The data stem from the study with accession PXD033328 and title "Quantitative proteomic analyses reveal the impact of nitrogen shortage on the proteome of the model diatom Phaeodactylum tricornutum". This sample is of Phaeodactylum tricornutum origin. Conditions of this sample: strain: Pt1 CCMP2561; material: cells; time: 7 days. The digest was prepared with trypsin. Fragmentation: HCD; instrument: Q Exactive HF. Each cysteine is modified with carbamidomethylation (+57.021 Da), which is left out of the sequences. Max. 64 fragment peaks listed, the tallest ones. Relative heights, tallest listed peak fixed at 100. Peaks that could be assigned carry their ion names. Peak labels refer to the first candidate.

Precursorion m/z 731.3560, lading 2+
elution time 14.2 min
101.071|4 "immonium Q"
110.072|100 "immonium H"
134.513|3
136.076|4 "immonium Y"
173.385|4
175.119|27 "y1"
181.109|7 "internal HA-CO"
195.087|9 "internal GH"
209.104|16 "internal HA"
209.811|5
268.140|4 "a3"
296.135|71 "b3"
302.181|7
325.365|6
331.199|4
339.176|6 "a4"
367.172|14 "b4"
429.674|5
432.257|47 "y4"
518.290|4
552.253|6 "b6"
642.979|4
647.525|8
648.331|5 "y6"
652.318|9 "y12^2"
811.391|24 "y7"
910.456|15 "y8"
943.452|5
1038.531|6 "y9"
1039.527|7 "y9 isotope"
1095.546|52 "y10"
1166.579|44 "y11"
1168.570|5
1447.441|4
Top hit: TGHAGQVYTDSAVR (very high, 99%)
Molecular formula: C61H96N20O22
Monoisotopic mass: 1460.7008 Da
Intensity explained: 88%
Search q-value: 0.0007
From protein: 40S ribosomal protein S3 (PTTT1_LOCUS48899, A0A8J9X6S6)
Measured neutral mass: 1460.697 Da
Residues the ladder does not order: T1-G2, T9-D10, S11-V13